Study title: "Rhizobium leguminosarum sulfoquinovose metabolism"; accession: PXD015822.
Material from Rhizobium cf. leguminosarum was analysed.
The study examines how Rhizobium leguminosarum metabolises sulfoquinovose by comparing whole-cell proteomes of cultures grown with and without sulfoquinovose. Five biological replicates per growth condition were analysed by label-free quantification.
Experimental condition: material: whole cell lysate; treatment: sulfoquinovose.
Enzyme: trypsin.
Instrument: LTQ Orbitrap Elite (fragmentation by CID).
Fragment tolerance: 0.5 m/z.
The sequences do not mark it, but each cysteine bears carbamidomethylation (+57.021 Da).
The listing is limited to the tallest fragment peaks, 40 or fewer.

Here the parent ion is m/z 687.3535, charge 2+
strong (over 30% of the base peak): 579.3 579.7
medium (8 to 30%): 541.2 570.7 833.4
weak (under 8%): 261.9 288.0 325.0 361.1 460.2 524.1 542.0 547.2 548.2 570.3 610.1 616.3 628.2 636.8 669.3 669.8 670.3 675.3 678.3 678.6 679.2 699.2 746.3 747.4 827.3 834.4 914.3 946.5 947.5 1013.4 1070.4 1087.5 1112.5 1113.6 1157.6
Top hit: TDPNLSAQSVVSR
Conf.: high, 99%
Elemental formula: C56H96N18O22
Calculated monoisotopic mass: 1372.6947 Da
Explained intensity: 66%
Backbone bonds with an ion: 9 of 12
Precursor neutral mass: 1372.692 Da
Stretches of unproven order: T1-D2, P3-N4, S12-R13
What each peak is: 579.3 (y11++), 833.4 (y8), 541.2 (b5), 834.4 (y8 isotope), 746.3 (y7), 675.3 (y6), 547.2 (y5), 678.3 (precursor-H2O++), 361.1 (y3), 570.3 (y11-H2O++), 1013.4 (b10), 460.2 (y4), 628.2 (b6), 946.5 (y9), 747.4 (y7 isotope), 1112.5 (b11), 261.9 (y2), 542.0 (b5 isotope), 827.3 (b8), 699.2 (b7), 914.3 (b9), 548.2 (y5 isotope)